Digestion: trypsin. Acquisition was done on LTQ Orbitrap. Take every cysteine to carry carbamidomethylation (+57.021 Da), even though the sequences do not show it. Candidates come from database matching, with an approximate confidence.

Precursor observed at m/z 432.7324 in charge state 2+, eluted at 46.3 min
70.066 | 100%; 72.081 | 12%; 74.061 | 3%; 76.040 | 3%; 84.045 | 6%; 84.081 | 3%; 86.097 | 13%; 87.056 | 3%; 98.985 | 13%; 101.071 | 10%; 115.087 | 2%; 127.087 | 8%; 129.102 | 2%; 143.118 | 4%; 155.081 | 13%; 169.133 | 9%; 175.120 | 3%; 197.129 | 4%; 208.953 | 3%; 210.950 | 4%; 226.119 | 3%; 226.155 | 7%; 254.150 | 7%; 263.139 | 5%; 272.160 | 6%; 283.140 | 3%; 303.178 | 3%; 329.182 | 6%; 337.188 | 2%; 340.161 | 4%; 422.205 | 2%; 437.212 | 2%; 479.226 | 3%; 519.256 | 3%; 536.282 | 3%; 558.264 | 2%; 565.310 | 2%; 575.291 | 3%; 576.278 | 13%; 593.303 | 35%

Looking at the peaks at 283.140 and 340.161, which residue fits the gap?
The match is glycine (G): gap 57.021, residue mass 57.021.

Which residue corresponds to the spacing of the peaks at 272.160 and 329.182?
Taking the difference yields 57.022, in agreement with glycine (G), residue mass 57.021.

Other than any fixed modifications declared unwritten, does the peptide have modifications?
Negative.

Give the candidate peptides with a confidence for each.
{"GQPGVPGVPG": "85%", "GQPGPVGVPG": "5%"}
Two adjacent residues could be the other way round.

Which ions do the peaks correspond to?
76.040 -> y1, 272.160 -> y3, 329.182 -> y4, 283.140 -> b3, 340.161 -> b4, 536.282 -> b6, 593.303 -> b7, 155.081 -> y2-H2O, 254.150 -> y3-H2O, 422.205 -> b5-NH3, 519.256 -> b6-NH3, 575.291 -> b7-H2O, 576.278 -> b7-NH3, 565.310 -> a7, 169.133 -> internal VP-CO, 197.129 -> internal VP, 226.119 -> internal QP, 70.066 -> imm. P, 72.081 -> imm. V, 84.045 -> imm. Q-NH3, 101.071 -> imm. Q

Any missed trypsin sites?
The peptide contains none.